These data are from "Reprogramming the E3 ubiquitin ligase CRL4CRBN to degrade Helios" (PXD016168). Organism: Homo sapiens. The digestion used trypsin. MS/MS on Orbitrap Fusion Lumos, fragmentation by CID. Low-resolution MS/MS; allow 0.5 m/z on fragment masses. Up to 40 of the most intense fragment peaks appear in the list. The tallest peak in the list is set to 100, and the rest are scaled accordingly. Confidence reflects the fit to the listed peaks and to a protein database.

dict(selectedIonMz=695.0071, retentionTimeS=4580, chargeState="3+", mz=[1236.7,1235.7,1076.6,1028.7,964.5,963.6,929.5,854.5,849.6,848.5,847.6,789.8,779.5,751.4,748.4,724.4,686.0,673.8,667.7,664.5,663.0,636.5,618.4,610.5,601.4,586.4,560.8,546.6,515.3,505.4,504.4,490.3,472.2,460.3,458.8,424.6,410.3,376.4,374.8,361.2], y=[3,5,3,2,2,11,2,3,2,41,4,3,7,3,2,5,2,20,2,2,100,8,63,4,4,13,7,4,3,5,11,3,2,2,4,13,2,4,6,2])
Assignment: [TMT6plex]-AYHM[Oxidation]VC[Carbamidomethyl]LDPDMEK[TMT6plex] (confident)
Modified residues: a TMT 6/10/11-plex tag on the N-terminus, oxidation on M4, carbamidomethylation on C6 and a TMT 6/10/11-plex tag on K13; Elemental formula: C84[13C]8H145N19[15N]2O27S3; Theoretical neutral mass: 2081.9990 Da; Backbone bonds with an ion: 10 of 12; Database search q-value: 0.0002; Protein: Chromodomain-helicase-DNA-binding protein 4 (CHD4, Q14839); Protein's organism: Homo sapiens; Residues whose order the peaks leave open: A1-H3
Explained peaks: y1 376.4 | y3 636.5 | y4 751.4 | y5 848.5 | y6 963.6 | y7 1076.6 | b3 601.4 | b4 748.4 | b4++ 374.8 | b5 847.6 | b5++ 424.6 | b6++ 504.4 | b7++ 560.8 | b8 1235.7 | b8++ 618.4 | b10++ 724.4 | b11++ 789.8 | b12++ 854.5 | y5 isotope 849.6 | y6 isotope 964.5